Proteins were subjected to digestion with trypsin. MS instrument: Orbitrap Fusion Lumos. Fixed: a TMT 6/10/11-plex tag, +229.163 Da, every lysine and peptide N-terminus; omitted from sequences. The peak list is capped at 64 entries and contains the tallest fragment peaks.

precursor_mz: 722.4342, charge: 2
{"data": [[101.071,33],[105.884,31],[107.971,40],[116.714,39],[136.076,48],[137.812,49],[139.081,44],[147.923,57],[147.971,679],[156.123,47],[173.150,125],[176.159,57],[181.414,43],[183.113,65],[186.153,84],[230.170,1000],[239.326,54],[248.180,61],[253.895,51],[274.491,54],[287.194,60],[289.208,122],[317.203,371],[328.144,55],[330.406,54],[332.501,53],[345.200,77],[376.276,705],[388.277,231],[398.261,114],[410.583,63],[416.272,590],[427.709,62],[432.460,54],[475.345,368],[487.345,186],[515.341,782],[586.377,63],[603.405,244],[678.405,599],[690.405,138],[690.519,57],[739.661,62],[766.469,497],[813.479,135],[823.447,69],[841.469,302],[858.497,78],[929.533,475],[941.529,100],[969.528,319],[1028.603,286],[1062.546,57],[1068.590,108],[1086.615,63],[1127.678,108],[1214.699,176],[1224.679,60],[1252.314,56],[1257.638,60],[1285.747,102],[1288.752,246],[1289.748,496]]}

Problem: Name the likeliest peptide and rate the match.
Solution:
- SVVYYQVK 99%

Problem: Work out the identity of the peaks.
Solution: 101.071 Imm-Q; 136.076 Imm-Y; 230.170 cleaved tag; 289.208 a1; 317.203 b1; 376.276 y1; 388.277 a2; 398.261 b2-H2O; 416.272 b2; 475.345 y2; 487.345 a3; 515.341 b3; 586.377 y3-NH3; 603.405 y3; 678.405 b4; 766.469 y4; 813.479 a5; 841.469 b5; 929.533 y5; 941.529 a6; 969.528 b6; 1028.603 y6; 1068.590 b7; 1127.678 y7

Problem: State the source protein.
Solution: Dedicator of cytokinesis 2 (DOCK2, A0A8C0Q147), residues 538 to 545; it is shared, with other genes numbering 1.

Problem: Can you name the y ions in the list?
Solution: y1, y2, y3, y4, y5, y6 and y7.

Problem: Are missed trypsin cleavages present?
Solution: Count: 0.

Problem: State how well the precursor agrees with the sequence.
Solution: Referenced to the computed m/z of 722.4342, the error is 0.0 ppm.